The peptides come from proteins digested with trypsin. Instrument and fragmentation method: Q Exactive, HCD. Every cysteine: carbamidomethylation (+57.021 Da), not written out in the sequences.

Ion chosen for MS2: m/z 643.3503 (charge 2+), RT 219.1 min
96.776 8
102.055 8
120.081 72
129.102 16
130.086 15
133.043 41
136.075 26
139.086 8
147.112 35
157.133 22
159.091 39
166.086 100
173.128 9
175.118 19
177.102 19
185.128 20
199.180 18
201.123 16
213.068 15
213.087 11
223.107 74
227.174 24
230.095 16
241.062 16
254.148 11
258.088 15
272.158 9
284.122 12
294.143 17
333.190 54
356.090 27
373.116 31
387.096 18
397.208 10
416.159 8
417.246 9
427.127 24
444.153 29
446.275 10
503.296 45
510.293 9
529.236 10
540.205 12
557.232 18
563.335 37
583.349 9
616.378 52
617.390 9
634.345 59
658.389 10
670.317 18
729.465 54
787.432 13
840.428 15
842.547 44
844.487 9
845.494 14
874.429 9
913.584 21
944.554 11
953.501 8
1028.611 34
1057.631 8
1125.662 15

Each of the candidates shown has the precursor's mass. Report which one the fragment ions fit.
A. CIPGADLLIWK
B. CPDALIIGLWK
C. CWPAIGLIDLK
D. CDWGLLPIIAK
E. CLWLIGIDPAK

B. b and y ions matched: 7 for A, 18 for B, 4 for C, 3 for D and 4 for E.

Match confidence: 99%
Explained peaks: y1-18 129.102; y1-17 130.086; a1 133.043; y1 147.112; int(AL-28) 157.133; W immonium 159.091; int(AL) 185.128; int(LI-28) 199.180; int(PD) 213.087; int(LI) 227.174; a2 230.095; b2 258.088; int(PDA) 284.122; y2 333.190; b3 373.116; int(PDAL) 397.208; a4 416.159; b4 444.153; y3 446.275; y4 503.296; int(PDALI) 510.293; b5 557.232; y10^2 563.335; y5 616.378; precursor-18^2 634.345; b6 670.317; y6 729.465; b8 840.428; y7 842.547; y8 913.584; b9 953.501; y9 1028.611; y10 1125.662